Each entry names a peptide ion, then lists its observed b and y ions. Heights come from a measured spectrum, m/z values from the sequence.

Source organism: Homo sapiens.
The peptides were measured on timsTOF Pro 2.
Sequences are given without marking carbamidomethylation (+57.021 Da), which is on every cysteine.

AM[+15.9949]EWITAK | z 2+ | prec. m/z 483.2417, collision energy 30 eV
319.198 96 y3
348.122 34 b3
432.282 100 y4
534.202 48 b4
618.361 83 y5
747.404 66 y6
894.439 37 y7

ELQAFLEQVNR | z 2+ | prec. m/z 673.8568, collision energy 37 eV
243.134 100 b2
371.193 57 b3
442.230 66 b4
589.298 47 b5
645.331 58 y5
702.382 9 b6
758.416 9 y6
905.484 38 y7
976.521 35 y8
1104.580 23 y9

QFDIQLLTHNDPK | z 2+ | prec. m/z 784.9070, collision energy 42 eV
244.166 42 y2
276.134 41 b2
391.161 100 b3
473.235 34 y4
504.245 34 b4
610.294 20 y5
632.304 74 b5
711.342 50 y6
745.388 90 b6
824.426 65 y7
858.472 56 b7
937.510 24 y8
1065.569 51 y9
1178.653 29 y10
1293.680 57 y11
1325.648 20 b11

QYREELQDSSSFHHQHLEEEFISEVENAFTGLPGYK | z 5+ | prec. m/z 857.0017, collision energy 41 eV
310.176 20 y2
367.198 31 y3
410.203 20 b6++
441.740 19 y8++
464.250 23 y4
474.233 11 b7++
575.262 25 b9++
577.334 23 y5
634.356 76 y6
662.294 23 b11++
706.315 18 b5
735.404 100 y7
804.358 19 b13++
819.400 10 b6
872.887 35 b14++
882.472 63 y8
886.449 12 y16++
936.917 17 b15++
947.458 9 b7
953.509 42 y9
1005.446 24 b16++
1061.988 12 b17++
1062.485 20 b8
1067.552 11 y10
1191.031 9 b19++
1196.595 24 y11
1205.084 10 y21++
1236.549 24 b10
1255.552 19 b20++
1295.663 14 y12
1329.086 24 b21++
1385.628 21 b22++
1429.144 19 b23++
1493.666 24 b24++
1511.738 23 y14

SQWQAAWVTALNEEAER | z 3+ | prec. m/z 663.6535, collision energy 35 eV
216.098 34 b2
304.162 57 y2
375.199 35 y3
402.177 32 b3
504.241 46 y4
601.273 58 b5
633.284 47 y5
672.310 23 b6
747.327 27 y6
858.389 25 b7
860.411 100 y7
931.448 23 y8
957.458 15 b8
1032.496 59 y9
1131.564 25 y10
1388.680 13 y12